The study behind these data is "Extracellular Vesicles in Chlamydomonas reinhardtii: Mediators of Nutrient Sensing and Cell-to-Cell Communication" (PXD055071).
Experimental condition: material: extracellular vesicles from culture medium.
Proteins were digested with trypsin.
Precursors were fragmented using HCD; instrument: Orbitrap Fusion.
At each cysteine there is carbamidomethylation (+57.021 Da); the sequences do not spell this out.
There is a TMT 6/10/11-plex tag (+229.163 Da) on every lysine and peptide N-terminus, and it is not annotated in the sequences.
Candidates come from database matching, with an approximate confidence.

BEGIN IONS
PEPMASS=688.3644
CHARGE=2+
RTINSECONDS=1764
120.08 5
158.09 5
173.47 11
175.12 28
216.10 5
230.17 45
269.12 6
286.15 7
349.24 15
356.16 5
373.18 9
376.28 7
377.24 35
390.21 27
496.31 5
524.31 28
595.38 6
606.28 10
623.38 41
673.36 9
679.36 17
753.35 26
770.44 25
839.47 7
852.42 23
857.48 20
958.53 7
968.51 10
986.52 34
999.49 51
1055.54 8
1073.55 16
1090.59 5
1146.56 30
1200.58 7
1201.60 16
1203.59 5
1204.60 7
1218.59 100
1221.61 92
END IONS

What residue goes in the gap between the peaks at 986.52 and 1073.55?
Peak-to-peak difference 87.03; matches serine (S), residue mass 87.03.

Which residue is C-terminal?
The residue is arginine (R).

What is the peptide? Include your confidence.
FFVFSESQR
Match confidence: 99%

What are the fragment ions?
999.49: y8; 230.17: tag ion; 623.38: b3; 377.24: b1; 986.52: b6; 524.31: b2; 175.12: y1; 390.21: y3; 753.35: y6; 770.44: b4; 852.42: y7; 857.48: b5; 679.36: p-18^2; 1073.55: b7; 349.24: a1; 606.28: y5; 968.51: b6-18; 373.18: y3-17; 1055.54: b7-18; 839.47: b5-18; 286.15: y2-17; 958.53: a6; 595.38: a3; 120.08: F immonium; 496.31: a2; 158.09: y1-17; 216.10: SQ internal